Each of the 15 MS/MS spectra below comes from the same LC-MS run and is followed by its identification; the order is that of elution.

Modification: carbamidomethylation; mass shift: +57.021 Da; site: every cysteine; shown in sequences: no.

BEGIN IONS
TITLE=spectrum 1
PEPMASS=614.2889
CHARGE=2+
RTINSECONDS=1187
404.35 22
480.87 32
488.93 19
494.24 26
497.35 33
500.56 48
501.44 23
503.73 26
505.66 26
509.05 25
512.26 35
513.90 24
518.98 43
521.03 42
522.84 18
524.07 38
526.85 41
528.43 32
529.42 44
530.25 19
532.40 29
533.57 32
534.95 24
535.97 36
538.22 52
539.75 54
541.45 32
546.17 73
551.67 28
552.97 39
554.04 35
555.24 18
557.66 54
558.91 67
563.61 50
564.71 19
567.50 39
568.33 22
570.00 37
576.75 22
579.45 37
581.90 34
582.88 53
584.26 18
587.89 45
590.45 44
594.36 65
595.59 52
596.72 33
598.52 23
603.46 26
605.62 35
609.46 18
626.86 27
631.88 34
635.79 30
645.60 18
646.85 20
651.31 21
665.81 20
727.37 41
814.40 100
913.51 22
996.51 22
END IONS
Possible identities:
#1 LGGSVSGEHGDGR [99%]
Chemical formula: C48H78N18O20
Monoisotopic mass: 1226.5640 Da
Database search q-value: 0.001
Matched peaks: 404.35 (y4), 529.42 (y11++), 605.62 (p-H2O++), 727.37 (y7), 814.40 (y8), 913.51 (y9), 996.51 (b11)

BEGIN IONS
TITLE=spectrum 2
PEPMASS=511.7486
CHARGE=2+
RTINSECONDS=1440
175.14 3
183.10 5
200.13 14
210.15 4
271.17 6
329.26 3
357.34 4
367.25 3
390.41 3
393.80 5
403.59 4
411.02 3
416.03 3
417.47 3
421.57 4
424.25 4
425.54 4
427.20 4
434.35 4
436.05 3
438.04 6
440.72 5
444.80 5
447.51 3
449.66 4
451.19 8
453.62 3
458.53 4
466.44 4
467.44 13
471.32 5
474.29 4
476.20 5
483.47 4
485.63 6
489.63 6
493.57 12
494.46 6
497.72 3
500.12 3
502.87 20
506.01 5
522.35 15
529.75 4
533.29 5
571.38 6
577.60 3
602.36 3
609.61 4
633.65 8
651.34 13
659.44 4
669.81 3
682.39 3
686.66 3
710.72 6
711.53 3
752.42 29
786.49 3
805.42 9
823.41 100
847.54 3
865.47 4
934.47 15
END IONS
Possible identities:
#1 AQATEAFER [99%]
Chemical formula: C43H67N13O16
Monoisotopic mass: 1021.4829 Da
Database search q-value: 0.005
Matched peaks: 175.14 (y1), 183.10 (b2-NH3), 200.13 (b2), 271.17 (b3), 451.19 (y3), 467.44 (y8-H2O++), 502.87 (p-H2O++), 522.35 (y4), 651.34 (y5), 752.42 (y6), 805.42 (y7-H2O), 823.41 (y7), 934.47 (y8-NH3)

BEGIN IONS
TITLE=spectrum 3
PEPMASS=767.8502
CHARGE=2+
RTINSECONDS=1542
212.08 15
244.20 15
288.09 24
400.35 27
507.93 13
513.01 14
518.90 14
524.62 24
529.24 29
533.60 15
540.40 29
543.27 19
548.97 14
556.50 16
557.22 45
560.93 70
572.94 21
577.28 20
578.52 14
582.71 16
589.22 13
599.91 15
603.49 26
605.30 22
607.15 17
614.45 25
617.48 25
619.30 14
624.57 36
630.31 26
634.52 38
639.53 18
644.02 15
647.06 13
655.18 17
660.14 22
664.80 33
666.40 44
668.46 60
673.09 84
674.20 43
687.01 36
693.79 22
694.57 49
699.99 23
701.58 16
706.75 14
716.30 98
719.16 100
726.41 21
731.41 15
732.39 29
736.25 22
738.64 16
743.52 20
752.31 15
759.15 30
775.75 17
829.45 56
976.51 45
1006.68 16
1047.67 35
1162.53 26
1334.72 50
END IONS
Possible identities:
#1 VTGDDAFYHEGPAR [99%]
Chemical formula: C67H95N19O23
Monoisotopic mass: 1533.6848 Da
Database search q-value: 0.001
Matched peaks: 400.35 (y4), 524.62 (y9++), 529.24 (y5), 639.53 (y11++), 666.40 (y6), 759.15 (p-H2O++), 829.45 (y7), 976.51 (y8), 1006.68 (b9), 1047.67 (y9), 1162.53 (y10), 1334.72 (y12)

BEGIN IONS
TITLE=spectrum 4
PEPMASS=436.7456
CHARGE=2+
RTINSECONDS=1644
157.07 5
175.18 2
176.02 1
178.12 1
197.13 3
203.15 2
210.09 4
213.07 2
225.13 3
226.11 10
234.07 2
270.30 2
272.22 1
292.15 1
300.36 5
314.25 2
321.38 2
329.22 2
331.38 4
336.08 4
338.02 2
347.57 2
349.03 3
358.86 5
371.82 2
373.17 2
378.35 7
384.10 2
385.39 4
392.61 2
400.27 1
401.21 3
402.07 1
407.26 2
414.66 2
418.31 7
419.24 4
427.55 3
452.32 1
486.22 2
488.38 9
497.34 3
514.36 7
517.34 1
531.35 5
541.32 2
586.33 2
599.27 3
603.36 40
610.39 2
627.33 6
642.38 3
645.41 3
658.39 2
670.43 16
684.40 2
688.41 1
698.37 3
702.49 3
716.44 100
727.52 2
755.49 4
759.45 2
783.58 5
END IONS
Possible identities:
#1 GVIDRELA [99%]
Chemical formula: C37H65N11O13
Monoisotopic mass: 871.4763 Da
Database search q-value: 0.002
Matched peaks: 157.07 (b2), 358.86 (y6++), 385.39 (b4), 488.38 (y4), 603.36 (y5), 642.38 (a6), 670.43 (b6), 698.37 (y6-H2O), 716.44 (y6), 755.49 (a7), 783.58 (b7)

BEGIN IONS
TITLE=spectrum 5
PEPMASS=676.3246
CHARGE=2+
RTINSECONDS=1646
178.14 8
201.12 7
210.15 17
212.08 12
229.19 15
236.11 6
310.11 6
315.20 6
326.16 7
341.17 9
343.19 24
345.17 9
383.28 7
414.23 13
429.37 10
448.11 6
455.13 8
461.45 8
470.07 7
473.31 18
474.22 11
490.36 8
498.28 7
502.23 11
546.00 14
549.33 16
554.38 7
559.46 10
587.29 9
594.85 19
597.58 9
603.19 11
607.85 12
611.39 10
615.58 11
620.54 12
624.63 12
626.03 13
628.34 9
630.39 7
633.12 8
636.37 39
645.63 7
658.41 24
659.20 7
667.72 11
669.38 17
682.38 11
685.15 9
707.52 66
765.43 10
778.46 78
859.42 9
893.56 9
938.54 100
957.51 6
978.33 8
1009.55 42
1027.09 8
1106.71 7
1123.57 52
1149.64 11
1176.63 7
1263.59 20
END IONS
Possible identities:
#1 VENACAASGFAVR [99%]
Chemical formula: C56H90N18O19S
Monoisotopic mass: 1350.6350 Da
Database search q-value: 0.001
Matched peaks: 201.12 (a2), 212.08 (b2-NH3), 229.19 (b2), 315.20 (a3), 326.16 (b3-NH3), 343.19 (b3), 345.17 (y3), 414.23 (b4), 549.33 (y5), 628.34 (b6-NH3), 636.37 (y6), 707.52 (y7), 778.46 (y8), 938.54 (y9), 1009.55 (y10), 1123.57 (y11)

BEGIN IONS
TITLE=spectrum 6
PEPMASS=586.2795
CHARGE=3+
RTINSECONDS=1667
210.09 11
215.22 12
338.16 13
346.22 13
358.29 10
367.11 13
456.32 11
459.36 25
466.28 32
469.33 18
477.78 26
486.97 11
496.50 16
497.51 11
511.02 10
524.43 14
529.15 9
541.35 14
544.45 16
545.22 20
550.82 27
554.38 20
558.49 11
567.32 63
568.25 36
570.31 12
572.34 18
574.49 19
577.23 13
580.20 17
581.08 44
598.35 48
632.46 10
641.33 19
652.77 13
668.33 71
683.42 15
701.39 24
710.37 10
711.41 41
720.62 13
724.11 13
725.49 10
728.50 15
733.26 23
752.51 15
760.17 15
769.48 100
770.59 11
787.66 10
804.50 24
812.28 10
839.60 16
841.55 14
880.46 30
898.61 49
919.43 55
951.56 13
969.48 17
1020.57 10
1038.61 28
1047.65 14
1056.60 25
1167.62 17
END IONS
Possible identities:
#1 LTEDIESAETTTQYR [99%]
Chemical formula: C73H117N19O31
Monoisotopic mass: 1755.8163 Da
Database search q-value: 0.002
Matched peaks: 215.22 (b2), 338.16 (y2), 459.36 (b4), 466.28 (y3), 529.15 (y9++), 545.22 (b10++), 554.38 (b5-H2O), 567.32 (y4), 572.34 (b5), 668.33 (y5), 683.42 (b6-H2O), 701.39 (b6), 710.37 (b13++), 769.48 (y6), 770.59 (y6 iso1), 898.61 (y7), 969.48 (y8), 1056.60 (y9), 1167.62 (y10-H2O)

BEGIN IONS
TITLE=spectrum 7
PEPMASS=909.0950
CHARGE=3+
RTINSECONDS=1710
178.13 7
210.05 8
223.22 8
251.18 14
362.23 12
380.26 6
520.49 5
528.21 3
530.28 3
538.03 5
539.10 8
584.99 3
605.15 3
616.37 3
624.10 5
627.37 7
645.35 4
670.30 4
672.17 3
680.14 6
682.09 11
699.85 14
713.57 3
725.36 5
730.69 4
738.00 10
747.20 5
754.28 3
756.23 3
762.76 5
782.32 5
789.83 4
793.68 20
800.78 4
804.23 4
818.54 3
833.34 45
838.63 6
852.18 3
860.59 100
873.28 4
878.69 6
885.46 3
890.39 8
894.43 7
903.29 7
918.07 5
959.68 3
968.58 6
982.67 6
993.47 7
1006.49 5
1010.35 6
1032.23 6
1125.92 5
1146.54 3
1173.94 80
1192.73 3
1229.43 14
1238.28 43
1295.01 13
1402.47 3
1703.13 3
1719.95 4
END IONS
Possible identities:
#1 HLEPGEVEDPESTITGNPAEYRER [90%]
Chemical formula: C115H177N33O44
Monoisotopic mass: 2724.2627 Da
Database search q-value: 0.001
Matched peaks: 223.22 (a2), 251.18 (b2), 362.23 (b3-H2O), 380.26 (b3), 645.35 (b6-H2O), 860.59 (y15++), 894.43 (b17-H2O++), 918.07 (y16++), 982.67 (y17++), 1006.49 (b9), 1032.23 (y18++), 1173.94 (y21++), 1192.73 (y10), 1229.43 (y22-H2O++ or y22-NH3++), 1238.28 (y22++), 1295.01 (y23++), 1719.95 (y15)

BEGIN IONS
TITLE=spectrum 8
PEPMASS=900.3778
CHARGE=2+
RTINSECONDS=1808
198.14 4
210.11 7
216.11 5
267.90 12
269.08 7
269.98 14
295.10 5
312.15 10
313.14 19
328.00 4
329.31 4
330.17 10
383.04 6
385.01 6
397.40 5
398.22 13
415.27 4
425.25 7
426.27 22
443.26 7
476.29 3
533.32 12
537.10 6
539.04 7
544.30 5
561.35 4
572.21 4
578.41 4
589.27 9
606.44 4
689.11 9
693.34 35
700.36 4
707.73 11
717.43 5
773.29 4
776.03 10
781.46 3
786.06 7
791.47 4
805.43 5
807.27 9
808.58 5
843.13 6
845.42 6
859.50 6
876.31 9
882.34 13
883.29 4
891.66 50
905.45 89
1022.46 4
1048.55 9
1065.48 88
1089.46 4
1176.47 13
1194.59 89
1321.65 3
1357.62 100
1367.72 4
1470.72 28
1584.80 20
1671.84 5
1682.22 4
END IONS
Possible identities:
#1 QSNLYECPDCGFRGP [99%]
Chemical formula: C75H110N22O26S2
Monoisotopic mass: 1798.7403 Da
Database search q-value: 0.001
Matched peaks: 198.14 (b2-H2O), 216.11 (b2), 312.15 (b3-H2O), 313.14 (b3-NH3), 329.31 (y3), 330.17 (b3), 415.27 (a4), 425.25 (b4-H2O), 426.27 (b4-NH3), 443.26 (b4), 476.29 (y4), 533.32 (y5), 578.41 (a5), 589.27 (b5-NH3), 606.44 (b5), 693.34 (y6), 717.43 (b6-H2O), 791.47 (y7-NH3), 891.66 (p-H2O++), 905.45 (y8), 1065.48 (y9), 1089.46 (b9-H2O), 1176.47 (y10-H2O), 1194.59 (y10), 1357.62 (y11), 1470.72 (y12), 1584.80 (y13), 1671.84 (y14)

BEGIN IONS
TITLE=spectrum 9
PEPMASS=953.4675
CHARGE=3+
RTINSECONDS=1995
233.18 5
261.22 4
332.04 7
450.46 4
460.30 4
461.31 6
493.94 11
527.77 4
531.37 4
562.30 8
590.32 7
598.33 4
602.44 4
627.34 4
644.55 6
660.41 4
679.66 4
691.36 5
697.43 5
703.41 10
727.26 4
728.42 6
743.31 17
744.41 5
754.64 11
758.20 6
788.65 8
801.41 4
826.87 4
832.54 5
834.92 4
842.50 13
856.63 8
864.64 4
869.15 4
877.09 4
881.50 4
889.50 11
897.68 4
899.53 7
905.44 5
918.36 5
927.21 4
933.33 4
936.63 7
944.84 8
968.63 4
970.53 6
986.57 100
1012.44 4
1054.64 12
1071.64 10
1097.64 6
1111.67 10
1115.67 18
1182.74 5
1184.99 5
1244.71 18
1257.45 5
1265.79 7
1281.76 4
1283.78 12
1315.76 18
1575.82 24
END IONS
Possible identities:
#1 LVPEVGM(ox)NVVGATPYAEEPGETAAVEGR [99%]
Chemical formula: C123H196N32O44S
Monoisotopic mass: 2857.3804 Da
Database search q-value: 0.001
Matched peaks: 460.30 (y4), 493.94 (y10++), 531.37 (y5), 602.44 (y6), 703.41 (y7), 788.65 (y15++), 832.54 (y8), 856.63 (b8), 889.50 (y9), 968.63 (y10-H2O), 986.57 (y10), 1054.64 (b10), 1097.64 (y11-H2O), 1111.67 (b11), 1115.67 (y11), 1182.74 (b12), 1244.71 (y12), 1265.79 (b13-H2O), 1283.78 (b13), 1315.76 (y13), 1575.82 (y15)

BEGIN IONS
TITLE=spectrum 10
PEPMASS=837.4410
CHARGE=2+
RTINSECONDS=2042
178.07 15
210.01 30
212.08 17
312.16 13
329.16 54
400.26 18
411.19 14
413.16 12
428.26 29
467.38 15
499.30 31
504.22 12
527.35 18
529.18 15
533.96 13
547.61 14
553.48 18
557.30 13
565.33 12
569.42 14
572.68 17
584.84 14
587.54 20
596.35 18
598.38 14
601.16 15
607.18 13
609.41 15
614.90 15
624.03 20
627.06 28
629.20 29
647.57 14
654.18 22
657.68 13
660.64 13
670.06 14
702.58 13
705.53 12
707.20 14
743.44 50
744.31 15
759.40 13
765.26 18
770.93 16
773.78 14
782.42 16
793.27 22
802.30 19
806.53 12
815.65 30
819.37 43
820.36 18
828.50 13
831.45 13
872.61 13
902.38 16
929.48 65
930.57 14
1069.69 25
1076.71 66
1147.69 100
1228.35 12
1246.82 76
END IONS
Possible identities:
#1 VNDVVAFGEPSVDVVK [90%]
Chemical formula: C75H120N18O25
Monoisotopic mass: 1672.8672 Da
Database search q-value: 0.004
Matched peaks: 312.16 (b3-NH3), 329.16 (b3), 400.26 (a4), 411.19 (b4-NH3), 428.26 (b4), 499.30 (a5), 527.35 (b5), 598.38 (b6), 624.03 (y12++), 743.44 (y7), 744.31 (y7 iso1), 802.30 (b8), 828.50 (p-H2O++), 872.61 (y8), 929.48 (y9), 930.57 (y9 iso1), 1076.71 (y10), 1147.69 (y11), 1246.82 (y12)

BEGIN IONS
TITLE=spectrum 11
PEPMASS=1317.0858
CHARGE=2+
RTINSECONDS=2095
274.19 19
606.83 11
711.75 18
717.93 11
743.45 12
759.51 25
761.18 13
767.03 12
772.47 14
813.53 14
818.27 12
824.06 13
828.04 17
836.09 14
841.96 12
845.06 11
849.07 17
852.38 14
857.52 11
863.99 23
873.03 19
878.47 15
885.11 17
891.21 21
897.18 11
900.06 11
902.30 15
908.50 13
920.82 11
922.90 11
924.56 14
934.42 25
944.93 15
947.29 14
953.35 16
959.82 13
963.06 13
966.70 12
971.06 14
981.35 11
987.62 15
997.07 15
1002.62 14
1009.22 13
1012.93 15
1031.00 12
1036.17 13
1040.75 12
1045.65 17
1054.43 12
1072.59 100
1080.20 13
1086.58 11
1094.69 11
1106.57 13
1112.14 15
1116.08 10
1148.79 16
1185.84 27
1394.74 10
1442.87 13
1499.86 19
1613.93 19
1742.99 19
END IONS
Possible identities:
#1 TGSGFYDYENGGAEIPTDAIDADVR [90%]
Chemical formula: C113H165N29O44
Monoisotopic mass: 2632.1565 Da
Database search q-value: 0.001
Matched peaks: 274.19 (y2), 759.51 (y7), 857.52 (y8-NH3), 891.21 (b8), 1072.59 (y10), 1106.57 (a10), 1185.84 (y11), 1442.87 (y14), 1499.86 (y15), 1613.93 (y16), 1742.99 (y17)

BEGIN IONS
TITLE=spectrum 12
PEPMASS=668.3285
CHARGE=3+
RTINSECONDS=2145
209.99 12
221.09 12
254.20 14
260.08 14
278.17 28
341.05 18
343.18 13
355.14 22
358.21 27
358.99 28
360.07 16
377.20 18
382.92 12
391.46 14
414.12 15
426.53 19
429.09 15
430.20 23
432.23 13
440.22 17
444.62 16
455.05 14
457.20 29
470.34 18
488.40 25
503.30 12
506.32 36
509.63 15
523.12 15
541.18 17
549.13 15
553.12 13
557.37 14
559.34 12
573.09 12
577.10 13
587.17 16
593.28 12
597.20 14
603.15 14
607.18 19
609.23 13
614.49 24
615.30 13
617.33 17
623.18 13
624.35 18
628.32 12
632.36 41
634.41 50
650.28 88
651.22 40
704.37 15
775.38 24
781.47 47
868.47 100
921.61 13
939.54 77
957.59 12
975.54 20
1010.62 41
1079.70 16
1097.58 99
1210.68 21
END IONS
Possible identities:
#1 ASLATDSFISAASFQETTR [99%]
Chemical formula: C86H135N23O32
Monoisotopic mass: 2001.9643 Da
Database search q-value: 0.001
Matched peaks: 343.18 (b4), 377.20 (y3), 391.46 (y6++), 470.34 (y8++), 488.40 (b10-H2O++ or y4-H2O), 506.32 (y4), 559.34 (b6), 617.33 (y5-NH3), 628.32 (b7-H2O), 634.41 (y5), 781.47 (y6), 868.47 (y7), 939.54 (y8), 975.54 (b10-H2O), 1010.62 (y9), 1097.58 (y10), 1210.68 (y11)

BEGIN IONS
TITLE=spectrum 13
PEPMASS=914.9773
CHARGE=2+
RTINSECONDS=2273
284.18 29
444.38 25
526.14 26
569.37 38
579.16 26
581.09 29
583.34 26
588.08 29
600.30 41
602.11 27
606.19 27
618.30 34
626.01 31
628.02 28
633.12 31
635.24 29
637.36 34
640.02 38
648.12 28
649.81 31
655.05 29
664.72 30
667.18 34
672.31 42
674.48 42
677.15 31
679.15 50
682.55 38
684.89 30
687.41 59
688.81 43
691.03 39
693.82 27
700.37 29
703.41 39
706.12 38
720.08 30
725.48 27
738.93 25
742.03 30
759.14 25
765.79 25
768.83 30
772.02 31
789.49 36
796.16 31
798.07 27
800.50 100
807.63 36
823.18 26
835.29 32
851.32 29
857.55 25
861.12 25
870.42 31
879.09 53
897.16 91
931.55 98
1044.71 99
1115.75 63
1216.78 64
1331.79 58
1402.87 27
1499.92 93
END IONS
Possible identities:
#1 ESLPADTALMLSGVATPR [99%]
Chemical formula: C78H133N21O27S
Monoisotopic mass: 1827.9400 Da
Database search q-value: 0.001
Matched peaks: 444.38 (y4), 583.34 (y6-NH3), 600.30 (y6), 687.41 (y7), 798.07 (y16-H2O++), 800.50 (y8), 931.55 (y9), 1044.71 (y10), 1115.75 (y11), 1216.78 (y12), 1331.79 (y13), 1402.87 (y14), 1499.92 (y15)

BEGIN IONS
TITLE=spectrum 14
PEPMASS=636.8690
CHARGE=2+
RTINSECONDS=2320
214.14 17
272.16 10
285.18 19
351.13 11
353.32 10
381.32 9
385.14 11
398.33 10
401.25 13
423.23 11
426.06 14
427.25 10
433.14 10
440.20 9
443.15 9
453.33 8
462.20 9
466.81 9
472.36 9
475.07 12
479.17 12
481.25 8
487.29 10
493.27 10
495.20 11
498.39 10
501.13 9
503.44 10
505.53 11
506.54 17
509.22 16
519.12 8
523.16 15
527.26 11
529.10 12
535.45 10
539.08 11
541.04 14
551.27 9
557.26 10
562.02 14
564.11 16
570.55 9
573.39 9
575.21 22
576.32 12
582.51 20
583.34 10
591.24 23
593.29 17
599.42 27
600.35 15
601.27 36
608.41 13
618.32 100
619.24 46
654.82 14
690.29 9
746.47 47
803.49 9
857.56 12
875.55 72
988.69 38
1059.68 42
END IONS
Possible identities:
#1 VNALEFTLLPR [99%]
Chemical formula: C59H97N15O16
Monoisotopic mass: 1271.7238 Da
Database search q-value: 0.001
Matched peaks: 214.14 (b2), 272.16 (y2), 285.18 (b3), 381.32 (b4-NH3), 385.14 (y3), 398.33 (b4), 498.39 (y4), 509.22 (b5-H2O), 527.26 (b5), 599.42 (y5), 746.47 (y6), 857.56 (y7-H2O), 875.55 (y7), 988.69 (y8), 1059.68 (y9)

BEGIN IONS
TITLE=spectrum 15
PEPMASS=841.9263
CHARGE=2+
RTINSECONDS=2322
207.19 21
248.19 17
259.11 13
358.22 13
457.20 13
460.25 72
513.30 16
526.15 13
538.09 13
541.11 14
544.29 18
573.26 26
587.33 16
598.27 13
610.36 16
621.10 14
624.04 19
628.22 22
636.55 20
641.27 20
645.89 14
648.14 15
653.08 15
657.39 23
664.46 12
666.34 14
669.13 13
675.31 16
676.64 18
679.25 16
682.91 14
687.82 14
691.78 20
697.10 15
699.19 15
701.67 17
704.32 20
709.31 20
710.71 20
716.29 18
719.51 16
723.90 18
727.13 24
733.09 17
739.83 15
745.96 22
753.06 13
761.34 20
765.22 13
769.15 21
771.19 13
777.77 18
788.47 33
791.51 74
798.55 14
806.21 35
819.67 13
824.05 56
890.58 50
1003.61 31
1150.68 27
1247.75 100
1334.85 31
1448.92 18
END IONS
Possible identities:
#1 AYNSPFLVSMLPDTK [99%]
Chemical formula: C77H119N17O23S
Monoisotopic mass: 1681.8385 Da
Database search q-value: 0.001
Matched peaks: 207.19 (a2), 248.19 (y2), 460.25 (y4), 573.26 (y5), 704.32 (y6), 791.51 (y7), 806.21 (y14++), 890.58 (y8), 1003.61 (y9), 1150.68 (y10), 1247.75 (y11), 1334.85 (y12), 1448.92 (y13)

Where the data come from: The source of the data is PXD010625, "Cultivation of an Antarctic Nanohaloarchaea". Conditions of this sample: run type: fraction series; organism: Candidatus Nanohaloarchaeum antarcticus with Halorubrum lacusprofundi (enrichment co-culture); material: cells (whole cell protein extract); extract: SDS-PAGE gel slice, in-gel trypsin digest; fraction: gel slice above 315 kDa. The protease used was trypsin. Measurements were performed with Orbitrap Fusion Lumos as the instrument. Fragment m/z values are accurate only to about 0.5.